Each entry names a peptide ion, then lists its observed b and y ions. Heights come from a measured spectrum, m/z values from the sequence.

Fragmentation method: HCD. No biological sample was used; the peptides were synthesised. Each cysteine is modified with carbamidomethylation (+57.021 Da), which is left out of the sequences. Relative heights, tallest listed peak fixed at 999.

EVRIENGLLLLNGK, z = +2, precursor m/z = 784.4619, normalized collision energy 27
(719.941,999) [y13(2+)]
(1024.579,959) [b9]
(1137.663,829) [b10]
(1250.747,799) [b11]
(318.177,619) [y3]
(204.134,579) [y2]
(911.495,490) [b8]
(431.261,480) [y4]
(544.345,430) [y5]
(147.113,350) [y1]
(1364.790,300) [b12]
(711.409,280) [b13(2+)]
(456.251,240) [b8(2+)]
(741.389,220) [b6]
(512.793,170) [b9(2+)]
(627.346,160) [b5]
(569.335,150) [b10(2+)]
(385.219,120) [b3]

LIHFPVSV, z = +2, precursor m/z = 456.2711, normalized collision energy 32
(364.234,999) [b3]
(205.118,989) [y2]
(511.303,709) [b4]
(118.086,569) [y1]
(707.424,240) [b6]
(608.355,160) [b5]
(304.681,120) [b5(2+)]
(794.456,60) [b7]
(256.155,30) [b4(2+)]
(397.732,30) [b7(2+)]
(401.239,30) [y4]
(227.175,20) [b2]

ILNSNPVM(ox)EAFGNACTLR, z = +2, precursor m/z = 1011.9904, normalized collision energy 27
(1481.688,999) [y13]
(741.347,539) [y13(2+)]
(791.383,450) [y7]
(938.451,450) [y8]
(1009.488,330) [y9]
(1138.531,330) [y10]
(1285.566,330) [y11]
(542.293,200) [b5]
(341.218,160) [b3]
(227.175,150) [b2]
(620.318,130) [y5]
(175.119,120) [y1]
(549.281,120) [y4]
(798.369,110) [y14(2+)]
(1384.635,110) [y12]
(898.906,100) [y16(2+)]
(1595.730,100) [y14]
(428.250,90) [b4]
(734.361,90) [y6]
(389.251,70) [y3]
(1682.762,70) [y15]
(288.203,50) [y2]
(738.414,50) [b7]
(885.450,50) [b8]
(955.448,50) [y17(2+)]
(1085.530,50) [b10]
(1232.598,50) [b11]
(1014.492,40) [b9]
(1796.805,40) [y16]
(639.346,30) [b6]
(841.885,20) [y15(2+)]

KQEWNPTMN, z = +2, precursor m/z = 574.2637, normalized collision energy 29
(133.061,999) [y1]
(686.326,529) [b5]
(264.101,430) [y2]
(462.202,400) [y4]
(884.426,380) [b7]
(1015.467,240) [b8]
(442.717,110) [b7(2+)]
(572.283,110) [b4]
(386.203,90) [b3]
(343.666,70) [b5(2+)]
(576.245,60) [y5]
(257.161,40) [b2]
(392.193,40) [b6(2+)]
(783.378,40) [b6]
(365.149,30) [y3]

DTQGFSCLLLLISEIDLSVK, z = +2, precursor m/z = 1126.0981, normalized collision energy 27
(1116.651,999) [y10]
(1003.567,929) [y9]
(890.483,869) [y8]
(1229.735,849) [y11]
(1342.819,609) [y12]
(1702.966,500) [y15]
(1615.934,310) [y14]
(1022.461,240) [b9]
(1135.545,240) [b10]
(1455.903,230) [y13]
(402.162,220) [b4]
(561.324,210) [y5]
(333.213,190) [y3]
(803.451,190) [y7]
(1248.629,170) [b11]
(909.377,140) [b8]
(549.230,130) [b5]
(1907.056,130) [y17]
(446.297,120) [y4]
(674.408,120) [y6]
(1850.034,80) [y16]
(636.262,70) [b6]
(147.113,60) [y1]
(796.293,60) [b7]
(1361.713,60) [b12]
(246.181,50) [y2]
(345.140,50) [b3]
(217.082,30) [b2]
(1018.061,30) [y18(2+)]

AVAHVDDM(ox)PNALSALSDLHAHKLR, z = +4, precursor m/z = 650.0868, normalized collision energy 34
(674.378,999) [y12(2+)]
(855.367,779) [b8]
(708.331,569) [b7]
(624.394,559) [y5]
(175.119,470) [y1]
(761.453,450) [y6]
(553.357,390) [y4]
(437.772,330) [y7(2+)]
(538.802,330) [y9(2+)]
(569.253,320) [b11(2+)]
(595.344,320) [y10(2+)]
(630.862,310) [y11(2+)]
(1076.596,290) [y9]
(730.920,260) [y13(2+)]
(379.209,240) [b4]
(381.230,210) [y6(2+)]
(416.298,210) [y3]
(478.277,200) [b5]
(874.537,190) [y7]
(288.203,180) [y2]
(766.439,160) [y14(2+)]
(171.113,150) [b2]
(989.564,120) [y8]
(533.735,110) [b10(2+)]
(593.304,110) [b6]
(428.187,90) [b8(2+)]
(1189.680,80) [y10]
(354.669,70) [b7(2+)]
(495.286,60) [y8(2+)]
(1137.499,60) [b11]
(1347.749,60) [y12]
(242.150,50) [b3]
(823.460,50) [y15(2+)]
(871.987,50) [y16(2+)]
(1260.717,50) [y11]

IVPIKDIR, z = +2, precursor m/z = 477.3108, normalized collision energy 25
(371.235,999) [y6(2+)]
(741.462,290) [y6]
(213.160,90) [b2]
(288.203,50) [y2]
(531.325,50) [y4]
(420.769,30) [y7(2+)]
(644.409,20) [y5]

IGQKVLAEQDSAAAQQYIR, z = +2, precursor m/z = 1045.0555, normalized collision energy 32
(1563.776,999) [y14]
(1450.692,929) [y13]
(526.335,919) [b5]
(1007.527,629) [y9]
(1379.655,629) [y12]
(299.171,539) [b3]
(1250.612,480) [y11]
(639.419,460) [b6]
(1662.845,400) [y15]
(427.266,380) [b4]
(1122.554,350) [y10]
(710.456,270) [b7]
(849.458,220) [y7]
(778.421,210) [y6]
(175.119,200) [y1]
(895.973,170) [y16(2+)]
(707.383,160) [y5]
(920.495,160) [y8]
(839.499,140) [b8]
(579.325,130) [y4]
(451.266,120) [y3]
(288.203,80) [y2]
(1082.584,70) [b10]
(171.113,50) [b2]
(967.557,40) [b9]
(988.513,40) [y18(2+)]
(1311.690,40) [b13]
(1790.940,40) [y16]
(960.003,20) [y17(2+)]
(1240.653,20) [b12]
(1382.727,20) [b14]
(1510.786,20) [b15]
(1169.616,10) [b11]
(1638.845,10) [b16]

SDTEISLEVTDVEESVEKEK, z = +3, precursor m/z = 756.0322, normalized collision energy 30
(860.928,999) [y15(2+)]
(917.470,519) [y16(2+)]
(760.870,260) [y13(2+)]
(1292.622,260) [y11]
(203.066,230) [b2]
(433.157,210) [b4]
(981.991,210) [y17(2+)]
(817.412,200) [y14(2+)]
(977.479,200) [y8]
(304.114,180) [b3]
(1032.515,160) [y18(2+)]
(1076.547,150) [y9]
(1191.574,140) [y10]
(1391.690,130) [y12]
(646.814,120) [y11(2+)]
(719.393,110) [y6]
(848.436,110) [y7]
(404.250,100) [y3]
(696.349,100) [y12(2+)]
(533.293,80) [y4]
(1520.733,70) [y13]
(546.241,60) [b5]
(147.113,40) [y1]
(276.155,30) [y2]
(632.361,30) [y5]

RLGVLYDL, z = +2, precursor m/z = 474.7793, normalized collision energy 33
(539.366,999) [b5]
(817.457,949) [b7]
(132.102,490) [y1]
(702.430,470) [b6]
(247.129,400) [y2]
(426.282,400) [b4]
(327.214,40) [b3]
(270.192,20) [b2]
(410.192,20) [y3]

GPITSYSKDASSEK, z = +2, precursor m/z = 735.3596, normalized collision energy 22
(601.780,999) [y11(2+)]
(1202.554,659) [y11]
(1101.506,579) [y10]
(521.257,539) [y5]
(851.411,460) [y8]
(1014.474,400) [y9]
(949.463,390) [b9]
(369.213,280) [b4]
(155.081,250) [b2]
(147.113,180) [y1]
(636.284,170) [y6]
(268.166,160) [b3]
(1315.638,160) [y12]
(658.322,150) [y12(2+)]
(619.309,140) [b6]
(706.849,130) [y13(2+)]
(450.219,90) [y4]
(456.245,90) [b5]
(764.378,80) [y7]
(1107.532,80) [b11]
(363.187,70) [y3]
(551.257,70) [y10(2+)]
(834.436,70) [b8]
(1020.500,70) [b10]
(706.341,60) [b7]
(1194.564,60) [b12]
(276.155,50) [y2]

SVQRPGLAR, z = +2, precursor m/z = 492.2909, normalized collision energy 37
(513.314,999) [y5]
(175.119,799) [y1]
(471.267,250) [b4]
(187.108,240) [b2]
(809.463,210) [b8]
(738.426,190) [b7]
(257.161,80) [y5(2+)]
(399.241,60) [y7(2+)]
(416.262,60) [y4]
(246.156,50) [y2]
(315.166,50) [b3]
(625.342,50) [b6]
(335.211,40) [y6(2+)]
(359.240,20) [y3]